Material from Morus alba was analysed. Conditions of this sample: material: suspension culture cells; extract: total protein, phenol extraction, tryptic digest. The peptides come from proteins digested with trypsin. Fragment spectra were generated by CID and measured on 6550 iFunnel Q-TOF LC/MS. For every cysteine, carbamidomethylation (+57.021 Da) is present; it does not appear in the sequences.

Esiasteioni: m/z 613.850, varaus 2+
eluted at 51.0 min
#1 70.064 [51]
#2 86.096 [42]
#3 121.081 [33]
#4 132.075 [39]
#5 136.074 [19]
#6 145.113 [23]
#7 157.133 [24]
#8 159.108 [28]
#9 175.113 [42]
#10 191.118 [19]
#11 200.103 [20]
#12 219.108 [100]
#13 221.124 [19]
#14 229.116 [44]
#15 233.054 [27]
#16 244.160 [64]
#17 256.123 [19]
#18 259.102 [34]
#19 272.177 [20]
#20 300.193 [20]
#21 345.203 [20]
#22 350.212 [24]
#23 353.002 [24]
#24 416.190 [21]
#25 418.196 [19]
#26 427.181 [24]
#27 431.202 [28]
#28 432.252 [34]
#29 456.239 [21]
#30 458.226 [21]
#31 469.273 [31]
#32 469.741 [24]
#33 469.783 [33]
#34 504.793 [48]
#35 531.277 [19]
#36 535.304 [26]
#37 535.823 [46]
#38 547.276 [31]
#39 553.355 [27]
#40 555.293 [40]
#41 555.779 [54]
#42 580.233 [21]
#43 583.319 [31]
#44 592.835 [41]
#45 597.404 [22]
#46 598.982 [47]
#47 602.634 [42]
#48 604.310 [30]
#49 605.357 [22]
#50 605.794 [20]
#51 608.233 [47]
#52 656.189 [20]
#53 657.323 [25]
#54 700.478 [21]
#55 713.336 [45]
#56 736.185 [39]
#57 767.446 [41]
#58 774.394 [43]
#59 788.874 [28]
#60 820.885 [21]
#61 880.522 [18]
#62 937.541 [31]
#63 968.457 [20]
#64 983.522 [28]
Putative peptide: FAAGISSVLHPK (0.80)
Neutral mass: 1225.685 Da
Fragment matches:
70.064,imm. P
86.096,imm. L/I
191.118,a2
219.108,b2
244.160,y2
432.252,y8-NH3^2+
469.273,y9^2+
504.793,y10^2+
547.276,b6
767.446,y7
880.522,y8
937.541,y9
983.522,b10